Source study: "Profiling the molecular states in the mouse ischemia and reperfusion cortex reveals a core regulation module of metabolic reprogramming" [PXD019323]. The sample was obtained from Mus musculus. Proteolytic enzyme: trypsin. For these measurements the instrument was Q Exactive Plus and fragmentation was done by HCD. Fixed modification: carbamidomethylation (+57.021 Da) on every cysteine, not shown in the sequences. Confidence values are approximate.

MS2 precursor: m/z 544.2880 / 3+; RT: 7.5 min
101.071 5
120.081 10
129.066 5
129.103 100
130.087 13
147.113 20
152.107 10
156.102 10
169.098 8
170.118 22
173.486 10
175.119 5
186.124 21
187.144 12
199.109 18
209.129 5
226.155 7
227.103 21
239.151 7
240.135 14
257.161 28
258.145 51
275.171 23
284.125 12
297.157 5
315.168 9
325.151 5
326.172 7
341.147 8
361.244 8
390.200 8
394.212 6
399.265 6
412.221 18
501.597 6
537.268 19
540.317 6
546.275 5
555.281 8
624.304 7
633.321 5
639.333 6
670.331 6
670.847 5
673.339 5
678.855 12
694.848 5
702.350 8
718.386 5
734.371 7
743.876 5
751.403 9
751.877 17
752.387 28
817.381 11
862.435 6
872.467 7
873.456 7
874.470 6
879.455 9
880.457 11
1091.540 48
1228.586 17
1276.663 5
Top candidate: KPEGKPDQK[hydroxyisobutyryl]FDQK, probability 90%
Bonds covered: 11 of 12
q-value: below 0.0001
Measured neutral mass: 1629.842 Da
Stretches of unproven order: P6-D7
Interpreted peaks: 101.071 [imm Q] | 120.081 [imm F] | 129.103 [y1-H2O] | 130.087 [y1-NH3] | 147.113 [y1] | 169.098 [b3-H2O²⁺] | 186.124 [internal GK] | 199.109 [internal PE-CO] | 209.129 [b2-NH3] | 226.155 [b2] | 227.103 [internal PE] | 257.161 [y2-H2O] | 258.145 [y2-NH3] | 275.171 [y2] | 284.125 [internal PEG] | 297.157 [internal EGK-H2O] | 315.168 [internal EGK] | 341.147 [internal PDQ] | 390.200 [y3] | 394.212 [b4-H2O] | 412.221 [b4] | 537.268 [y4] | 540.317 [b5] | 546.275 [y8²⁺] | 555.281 [internal PDQK[hydroxyisobutyryl]] | 624.304 [internal PEGKPD] | 670.331 [b11-NH3²⁺] | 678.855 [b11²⁺] | 694.848 [y11-NH3²⁺] | 702.350 [internal PDQK[hydroxyisobutyryl]F] | 751.403 [y5] | 751.877 [y12²⁺] | 752.387 [b7] | 817.381 [internal PDQK[hydroxyisobutyryl]FD] | 862.435 [b8-H2O] | 879.455 [y6] | 880.457 [b8] | 1091.540 [y8] | 1276.663 [y10]